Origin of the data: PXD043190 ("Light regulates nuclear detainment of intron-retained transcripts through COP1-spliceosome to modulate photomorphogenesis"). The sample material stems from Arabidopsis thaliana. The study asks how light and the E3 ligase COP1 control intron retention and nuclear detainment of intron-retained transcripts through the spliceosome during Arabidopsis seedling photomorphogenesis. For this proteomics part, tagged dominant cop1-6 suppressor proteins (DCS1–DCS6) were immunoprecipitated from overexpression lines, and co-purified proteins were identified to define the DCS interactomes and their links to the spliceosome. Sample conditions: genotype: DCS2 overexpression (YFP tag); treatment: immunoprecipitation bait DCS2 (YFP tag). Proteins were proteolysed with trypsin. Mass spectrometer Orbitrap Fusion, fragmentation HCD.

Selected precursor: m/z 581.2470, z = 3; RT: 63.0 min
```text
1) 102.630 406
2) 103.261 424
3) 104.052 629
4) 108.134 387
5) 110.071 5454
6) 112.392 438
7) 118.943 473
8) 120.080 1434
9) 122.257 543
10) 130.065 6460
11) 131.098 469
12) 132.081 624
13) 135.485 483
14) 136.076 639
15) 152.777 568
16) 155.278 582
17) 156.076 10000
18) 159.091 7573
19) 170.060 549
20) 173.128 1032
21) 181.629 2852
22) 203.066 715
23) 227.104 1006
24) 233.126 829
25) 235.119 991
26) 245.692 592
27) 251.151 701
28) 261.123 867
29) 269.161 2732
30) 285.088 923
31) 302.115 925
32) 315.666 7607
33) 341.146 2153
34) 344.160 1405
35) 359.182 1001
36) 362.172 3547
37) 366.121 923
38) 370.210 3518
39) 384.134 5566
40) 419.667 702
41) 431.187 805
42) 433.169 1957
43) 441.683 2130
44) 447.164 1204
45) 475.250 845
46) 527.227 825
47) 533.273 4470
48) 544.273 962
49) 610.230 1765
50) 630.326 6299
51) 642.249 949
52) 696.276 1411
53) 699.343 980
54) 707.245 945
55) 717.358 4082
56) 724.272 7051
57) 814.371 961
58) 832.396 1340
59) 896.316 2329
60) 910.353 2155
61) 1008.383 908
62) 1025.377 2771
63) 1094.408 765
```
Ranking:
- MDHPENWDSPYTLH - very strong
Modifications: none | Precursor mass error: -0.6 ppm | Matched intensity: 75% | From protein: Geranylgeranyl diphosphate reductase, chloroplastic (CHLP, Q9CA67) | Observed mass: 1740.719 Da | Termini: one end was not made by the enzyme | Stretches of unproven order: M1-H3, P4-E5
Assigned peaks:
y1: 156.076
y5^2: 315.666
immonium W: 159.091
b6: 724.272
y5: 630.326
b3: 384.134
immonium H: 110.071
y4: 533.273
y6: 717.358
int. PYT: 362.172
y3: 370.210
b8: 1025.377
y2: 269.161
b7: 910.353
int. PEN: 341.146
b5: 610.230
a6: 696.276
int. PYT-18: 344.160
b7-17^2: 447.164
int. PE: 227.104
y6^2: 359.182
int. HP: 235.119
y6-18: 699.343
y7-18: 814.371
int. PENWD: 642.249
b6-17: 707.245
int. WD: 302.115
b3-18: 366.121
int. PY: 261.123
int. PENW: 527.227
b9-18: 1094.408
int. DS: 203.066
y2-18: 251.151
immonium Y: 136.076
immonium M: 104.052